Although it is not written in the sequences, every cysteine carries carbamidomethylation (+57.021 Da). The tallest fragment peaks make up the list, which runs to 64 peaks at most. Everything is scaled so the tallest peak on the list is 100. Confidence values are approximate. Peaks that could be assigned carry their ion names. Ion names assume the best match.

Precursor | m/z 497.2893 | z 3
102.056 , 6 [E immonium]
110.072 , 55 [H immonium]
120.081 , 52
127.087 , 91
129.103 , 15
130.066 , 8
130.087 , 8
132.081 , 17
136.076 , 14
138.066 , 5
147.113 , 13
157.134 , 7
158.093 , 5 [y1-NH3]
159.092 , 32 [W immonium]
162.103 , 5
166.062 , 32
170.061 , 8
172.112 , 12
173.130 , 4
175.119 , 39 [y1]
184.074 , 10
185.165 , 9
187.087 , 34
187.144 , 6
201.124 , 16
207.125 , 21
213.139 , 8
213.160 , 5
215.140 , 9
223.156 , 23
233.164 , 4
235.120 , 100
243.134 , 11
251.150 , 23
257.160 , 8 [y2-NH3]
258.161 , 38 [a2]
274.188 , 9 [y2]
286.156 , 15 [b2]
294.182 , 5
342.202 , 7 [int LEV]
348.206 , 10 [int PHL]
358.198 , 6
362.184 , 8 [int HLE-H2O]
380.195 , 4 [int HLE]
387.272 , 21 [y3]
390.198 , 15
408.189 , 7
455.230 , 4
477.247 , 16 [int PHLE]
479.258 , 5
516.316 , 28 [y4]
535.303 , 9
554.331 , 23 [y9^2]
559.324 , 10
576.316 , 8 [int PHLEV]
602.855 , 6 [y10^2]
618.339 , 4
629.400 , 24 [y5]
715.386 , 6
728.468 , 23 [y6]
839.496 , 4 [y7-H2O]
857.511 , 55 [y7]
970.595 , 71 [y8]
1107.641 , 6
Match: VWPHLEVLELVR
Probability: 99%
Calculated mass: 1488.8453 Da
Share of listed intensity explained: 44%
Backbone bonds with an ion: 10 of 11
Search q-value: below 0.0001
Organism: Neurospora crassa
Order taken from the database: V1-W2

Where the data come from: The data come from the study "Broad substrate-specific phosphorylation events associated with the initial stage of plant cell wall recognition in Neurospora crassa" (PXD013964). The sample analysed here came from Neurospora crassa. Conditions of this sample: strain: FGSC 2489; genotype: wild type; medium: Vogel's salts, pre-grown on 2% sucrose; treatment: cellobiose; dose: 0.5%; time: 2 minute. The protein sample was treated with trypsin for digestion. The measurements were made on Q Exactive.